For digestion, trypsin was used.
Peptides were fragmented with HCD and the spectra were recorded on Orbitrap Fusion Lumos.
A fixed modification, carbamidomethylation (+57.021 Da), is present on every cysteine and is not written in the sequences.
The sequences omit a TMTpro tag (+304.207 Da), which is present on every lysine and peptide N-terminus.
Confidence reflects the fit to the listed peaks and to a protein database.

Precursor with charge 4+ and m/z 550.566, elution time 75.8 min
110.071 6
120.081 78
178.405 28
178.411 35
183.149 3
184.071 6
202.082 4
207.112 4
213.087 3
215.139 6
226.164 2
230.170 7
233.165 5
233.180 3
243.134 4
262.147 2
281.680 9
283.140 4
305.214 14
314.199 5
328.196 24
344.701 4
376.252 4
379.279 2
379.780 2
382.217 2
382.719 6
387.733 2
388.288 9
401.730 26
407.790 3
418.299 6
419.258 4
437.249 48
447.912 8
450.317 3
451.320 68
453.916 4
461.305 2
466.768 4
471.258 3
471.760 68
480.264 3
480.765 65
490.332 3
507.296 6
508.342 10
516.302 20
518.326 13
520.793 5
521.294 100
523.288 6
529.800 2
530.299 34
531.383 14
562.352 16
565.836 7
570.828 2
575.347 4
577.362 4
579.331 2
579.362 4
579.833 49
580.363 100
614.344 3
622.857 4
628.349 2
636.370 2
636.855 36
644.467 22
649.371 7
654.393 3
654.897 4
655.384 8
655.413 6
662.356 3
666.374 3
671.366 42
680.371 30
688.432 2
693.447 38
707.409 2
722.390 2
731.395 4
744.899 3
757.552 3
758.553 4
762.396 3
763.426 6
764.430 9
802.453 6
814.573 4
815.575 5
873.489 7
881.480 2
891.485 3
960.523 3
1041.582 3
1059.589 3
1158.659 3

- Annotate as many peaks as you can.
  451.32 y1
226.16 y1++
580.36 y2
693.45 y3
1041.58 y6
521.29 y6++
570.83 y7++
419.26 b1
518.33 b2
655.38 b3
328.20 b3++
802.45 b4
401.73 b4++
873.49 b5
437.25 b5++
960.52 b6
480.77 b6++
1059.59 b7
530.30 b7++
1158.66 b8
579.83 b8++
636.86 b9++
680.37 b10++
562.35 y2-H2O
281.68 y2-H2O++
764.43 y11-NH3++
471.76 b6-H2O++
671.37 b10-H2O++
744.90 b11-H2O++
490.33 a2
184.07 internal NS-H2O
202.08 internal NS
215.14 internal IE-CO
243.13 internal IE
110.07 H immonium
120.08 F immonium
305.21 cleaved tag

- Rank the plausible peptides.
  NVHFASVVNSFIEK
Estimated confidence: near certain
Alternatives: none

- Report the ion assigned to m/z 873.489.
  The ion at m/z 873.489 is b5, corresponding to the first 5 residues (NVHFA), charge 1+.